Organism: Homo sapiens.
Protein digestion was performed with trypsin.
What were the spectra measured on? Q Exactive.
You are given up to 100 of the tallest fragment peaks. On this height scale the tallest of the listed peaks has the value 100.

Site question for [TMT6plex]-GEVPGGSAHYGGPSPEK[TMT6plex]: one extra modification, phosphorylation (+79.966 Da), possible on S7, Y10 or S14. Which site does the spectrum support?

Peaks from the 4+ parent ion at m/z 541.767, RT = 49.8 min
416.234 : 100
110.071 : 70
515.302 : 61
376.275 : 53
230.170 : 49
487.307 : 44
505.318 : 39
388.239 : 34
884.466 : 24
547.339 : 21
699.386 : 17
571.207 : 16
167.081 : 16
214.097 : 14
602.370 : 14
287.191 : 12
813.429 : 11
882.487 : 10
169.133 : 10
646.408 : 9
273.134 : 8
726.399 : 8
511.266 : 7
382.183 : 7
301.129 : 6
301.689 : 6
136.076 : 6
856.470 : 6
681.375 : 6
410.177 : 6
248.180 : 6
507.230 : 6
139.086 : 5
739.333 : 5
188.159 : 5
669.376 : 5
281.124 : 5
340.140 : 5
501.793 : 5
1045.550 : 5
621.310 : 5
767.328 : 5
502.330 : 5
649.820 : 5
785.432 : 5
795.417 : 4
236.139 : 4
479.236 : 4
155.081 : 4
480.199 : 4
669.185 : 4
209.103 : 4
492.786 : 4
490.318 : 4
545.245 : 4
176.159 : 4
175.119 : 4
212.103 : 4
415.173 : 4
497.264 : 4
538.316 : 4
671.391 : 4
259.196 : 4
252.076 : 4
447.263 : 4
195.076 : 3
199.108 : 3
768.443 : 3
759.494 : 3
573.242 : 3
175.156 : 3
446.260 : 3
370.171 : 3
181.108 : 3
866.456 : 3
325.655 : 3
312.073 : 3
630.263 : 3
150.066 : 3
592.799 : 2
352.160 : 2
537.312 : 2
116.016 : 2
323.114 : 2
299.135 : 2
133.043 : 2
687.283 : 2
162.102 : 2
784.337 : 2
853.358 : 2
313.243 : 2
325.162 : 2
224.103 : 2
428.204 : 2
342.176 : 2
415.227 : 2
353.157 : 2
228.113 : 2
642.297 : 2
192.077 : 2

The modification must be on S14, not on Y10, to fit b10^2 at 592.799, b11^2 at 621.310 and b12^2 at 649.820. Supporting ion data: b9^2 at 511.266, b7 at 813.429 and b8 at 884.466. Fit: S14, not S7. S14 is the site: [TMT6plex]-GEVPGGSAHYGGPS[Phospho]PEK[TMT6plex].

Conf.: 99%
Peak identities: 376.275 (y1 +K[TMT6plex]), 505.318 (y2 +E), 602.370 (y3 +P), 301.689 (y3^2), 287.191 (b1 +[TMT6plex]-G), 416.234 (b2 +E), 515.302 (b3 +V), 669.376 (b5 +PG), 726.399 (b6 +G), 813.429 (b7 +S), 884.466 (b8 +A), 511.266 (b9^2 +H), 592.799 (b10^2 +Y), 621.310 (b11^2 +G), 649.820 (b12^2 +G), 671.391 (y4-H3PO4), 768.443 (y5-H3PO4), 882.487 (y7-H3PO4), 1045.550 (y8-H3PO4), 739.333 (y12-H2O^2), 795.417 (b7-H2O), 866.456 (b8-H2O), 259.196 (a1), 388.239 (a2), 487.307 (a3), 785.432 (a7), 856.470 (a8), 155.081 (int. PG), 181.108 (int. AH-CO), 209.103 (int. AH), 212.103 (int. PGG), 273.134 (int. HY-CO), 299.135 (int. PGGS), 301.129 (int. HY), 353.157 (int. GSAH), 370.171 (int. PGGSA), 415.173 (int. HYGG), 507.230 (int. PGGSAH), 110.071 (H immonium), 136.076 (Y immonium), 230.170 (cleaved tag)